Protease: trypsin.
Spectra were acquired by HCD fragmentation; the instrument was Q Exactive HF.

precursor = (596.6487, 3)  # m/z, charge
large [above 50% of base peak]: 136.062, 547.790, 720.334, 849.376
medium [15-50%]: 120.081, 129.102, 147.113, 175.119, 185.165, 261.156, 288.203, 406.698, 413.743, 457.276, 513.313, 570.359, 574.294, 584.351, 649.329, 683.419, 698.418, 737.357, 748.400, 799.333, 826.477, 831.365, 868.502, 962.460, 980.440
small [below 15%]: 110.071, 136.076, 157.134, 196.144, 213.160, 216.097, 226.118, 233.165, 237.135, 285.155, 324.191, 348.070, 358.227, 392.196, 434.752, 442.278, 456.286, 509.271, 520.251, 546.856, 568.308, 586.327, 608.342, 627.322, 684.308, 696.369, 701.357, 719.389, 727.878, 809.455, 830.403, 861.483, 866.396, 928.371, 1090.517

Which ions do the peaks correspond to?
m/z 147.113: y1
m/z 261.156: y2
m/z 392.196: y3
m/z 520.251: y4
m/z 720.334: y6
m/z 849.376: y7
m/z 962.460: y8
m/z 1090.517: y9
m/z 216.097: b2
m/z 457.276: b4
m/z 570.359: b5
m/z 698.418: b6
m/z 826.477: b7
m/z 413.743: b7(2+)
m/z 129.102: y1-H2O
m/z 831.365: y7-H2O
m/z 809.455: b7-NH3

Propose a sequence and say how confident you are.
TNKIIQQIEAEQMNK
Posterior probability: 0.99

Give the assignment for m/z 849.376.
The peak at m/z 849.376 belongs to y7, i.e. the last 7 residues (EAEQMNK), charge 1+.